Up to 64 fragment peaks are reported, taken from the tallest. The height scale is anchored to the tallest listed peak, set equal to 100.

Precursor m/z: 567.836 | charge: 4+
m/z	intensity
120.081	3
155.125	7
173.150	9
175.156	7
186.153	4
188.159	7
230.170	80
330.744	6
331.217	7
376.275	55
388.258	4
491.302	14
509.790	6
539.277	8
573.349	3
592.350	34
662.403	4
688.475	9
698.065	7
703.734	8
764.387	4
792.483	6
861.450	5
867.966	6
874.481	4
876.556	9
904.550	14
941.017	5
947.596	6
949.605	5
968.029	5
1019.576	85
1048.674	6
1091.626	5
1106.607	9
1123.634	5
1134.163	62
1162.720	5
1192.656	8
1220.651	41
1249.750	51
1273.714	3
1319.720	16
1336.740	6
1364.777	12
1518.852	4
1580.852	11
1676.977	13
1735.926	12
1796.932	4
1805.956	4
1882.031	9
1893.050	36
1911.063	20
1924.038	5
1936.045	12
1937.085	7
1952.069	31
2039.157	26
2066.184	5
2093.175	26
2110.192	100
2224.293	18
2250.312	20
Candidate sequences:
#1 (+229.16)-TK(+229.16)SEDSNVK(+229.16)TDK(+229.16) - confident
Molecular formula: C86[13C]16H174N20[15N]4O32 | Cleavages seen: 11 of 11 | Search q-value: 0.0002 | Neutral mass: 2267.315 Da | Residues whose order the peaks leave open: none
Fragment ions:
230.170	tag ion
331.217	b1
376.275	y1
388.258	b3++
491.302	y2
573.349	y6-NH3++
592.350	y3
688.475	b2
876.556	a4
904.550	b4
949.605	y4
1019.576	b5
1048.674	y5
1106.607	b6
1162.720	y6
1192.656	a7
1220.651	b7
1249.750	y7
1319.720	b8
1364.777	y8
1580.852	y10
1676.977	b9
1893.050	b11

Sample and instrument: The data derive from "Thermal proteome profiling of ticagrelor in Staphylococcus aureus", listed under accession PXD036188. The sample comes from Staphylococcus aureus. Sample details: tmt mix: ticagrelor doses and temperatures (2D thermal proteome profiling). Peptides were produced with trypsin as the protease. Instrument for these spectra: Q Exactive.